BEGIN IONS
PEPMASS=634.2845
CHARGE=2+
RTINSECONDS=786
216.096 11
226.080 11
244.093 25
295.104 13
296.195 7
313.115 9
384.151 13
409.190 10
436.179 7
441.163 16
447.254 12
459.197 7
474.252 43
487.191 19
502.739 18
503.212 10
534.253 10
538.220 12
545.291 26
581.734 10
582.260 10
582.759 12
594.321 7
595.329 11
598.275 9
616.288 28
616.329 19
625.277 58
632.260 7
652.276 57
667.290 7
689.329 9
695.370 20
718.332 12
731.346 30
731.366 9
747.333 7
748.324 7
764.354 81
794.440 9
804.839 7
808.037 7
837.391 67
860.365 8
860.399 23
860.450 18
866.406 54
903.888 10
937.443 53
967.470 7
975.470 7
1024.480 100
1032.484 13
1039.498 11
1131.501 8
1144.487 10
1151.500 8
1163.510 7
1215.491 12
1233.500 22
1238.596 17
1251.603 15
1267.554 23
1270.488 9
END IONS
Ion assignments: 409.190 is y3 | 538.220 is y4 | 652.276 is y5 | 866.406 is y7 | 937.443 is y8 | 1024.480 is y9 | 244.093 is b2 | 503.212 is b5 | 616.288 is b6 | 747.333 is y6-H2O | 748.324 is y6-NH3 | 226.080 is b2-H2O | 313.115 is b3-H2O | 384.151 is b4-H2O | 598.275 is b6-H2O | 216.096 is a2 | 625.277 is prec-H2O²⁺ | 1267.554 is prec
Possible peptides: {"NESATINEMMK": "very strong, 99%"}
Bond coverage: 7 of 10; Protein match: Fatty acid synthase subunit alpha (FAS2, P19097); Residues: 1552-1562; Protein's organism: Saccharomyces cerevisiae; Precursor neutral mass: 1266.554 Da; Residues the ladder does not order: N1-E2, M9-K11

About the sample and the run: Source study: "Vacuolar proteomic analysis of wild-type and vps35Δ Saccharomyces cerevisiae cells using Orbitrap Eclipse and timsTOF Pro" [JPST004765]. Sample origin: Saccharomyces cerevisiae. Sample conditions: strain: BY4741; material: isolated vacuoles; genotype: vps35 deletion; time: stationary phase. Digestion enzyme: trypsin.